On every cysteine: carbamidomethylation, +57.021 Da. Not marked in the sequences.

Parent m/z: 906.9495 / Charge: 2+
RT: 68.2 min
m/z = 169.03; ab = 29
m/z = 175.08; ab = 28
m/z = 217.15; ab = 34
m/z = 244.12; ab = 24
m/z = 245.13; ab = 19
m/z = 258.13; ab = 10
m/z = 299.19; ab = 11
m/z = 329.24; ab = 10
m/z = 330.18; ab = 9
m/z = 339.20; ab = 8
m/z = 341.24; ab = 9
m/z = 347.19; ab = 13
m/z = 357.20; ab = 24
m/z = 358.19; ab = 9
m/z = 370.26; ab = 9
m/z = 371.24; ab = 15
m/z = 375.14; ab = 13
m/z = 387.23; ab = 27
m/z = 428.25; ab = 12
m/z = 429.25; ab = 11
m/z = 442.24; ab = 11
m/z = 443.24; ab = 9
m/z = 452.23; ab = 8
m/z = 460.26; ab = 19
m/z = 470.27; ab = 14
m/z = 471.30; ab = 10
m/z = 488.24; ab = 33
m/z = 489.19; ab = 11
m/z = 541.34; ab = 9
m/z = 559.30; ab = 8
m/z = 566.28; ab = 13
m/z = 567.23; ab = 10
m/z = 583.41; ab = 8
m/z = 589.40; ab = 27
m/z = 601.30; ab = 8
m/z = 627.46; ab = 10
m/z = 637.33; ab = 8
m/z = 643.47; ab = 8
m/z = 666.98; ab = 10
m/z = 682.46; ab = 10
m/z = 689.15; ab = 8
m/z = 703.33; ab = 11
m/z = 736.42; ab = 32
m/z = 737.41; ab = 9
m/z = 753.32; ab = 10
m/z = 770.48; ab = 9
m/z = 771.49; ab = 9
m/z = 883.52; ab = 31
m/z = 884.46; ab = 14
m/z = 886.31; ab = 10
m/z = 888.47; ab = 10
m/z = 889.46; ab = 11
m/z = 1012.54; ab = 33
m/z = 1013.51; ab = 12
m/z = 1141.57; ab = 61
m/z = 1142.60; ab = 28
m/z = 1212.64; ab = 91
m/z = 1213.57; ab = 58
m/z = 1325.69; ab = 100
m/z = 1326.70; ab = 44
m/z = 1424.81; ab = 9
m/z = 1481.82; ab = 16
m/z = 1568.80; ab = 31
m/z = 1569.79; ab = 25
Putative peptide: LMSGVLAEEFFTTPDR (confidence 99%)
Modified residues: none
Share of listed intensity explained: 67%
Bonds covered: 12 of 15
Protein: Uncharacterized protein (Tb10.70.3940, Q38BP8)
Protein's organism: Trypanosoma brucei
Neutral mass: 1811.884 Da
What each peak is: y11 (1325.69), y10 (1212.64), y9 (1141.57), y10 iso1 (1213.57), y11 iso1 (1326.70), a2 (217.15), y4 or b5 (488.24), y8 (1012.54), y6 (736.42), y14 (1568.80), y7 (883.52), y1 (175.08), y9 iso1 (1142.60), y5 (589.40), y3 (387.23), y14 iso1 (1569.79), b2 (245.13), a5 (460.26), y13 (1481.82), b4-H2O (371.24), y7 iso1 (884.46), b5-H2O or y4-H2O (470.27), y8 iso1 (1013.51), y3-NH3 (370.26), y6 iso1 (737.41), y12 (1424.81), b6 (601.30), b6-H2O (583.41)

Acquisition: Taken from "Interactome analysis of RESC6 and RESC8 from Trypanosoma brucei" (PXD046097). The analysed material came from Trypanosoma brucei. Sample details: strain: procyclic form 29-13; material: mitochondrial extract; extract: streptavidin pulldown of biotinylated proteins; genotype: RESC6-TurboID, RESC14 RNAi. The protease here was trypsin. Fragment spectra were generated by HCD and measured on Orbitrap Fusion Lumos. Fragment masses are of low resolution, good to about 0.5 m/z.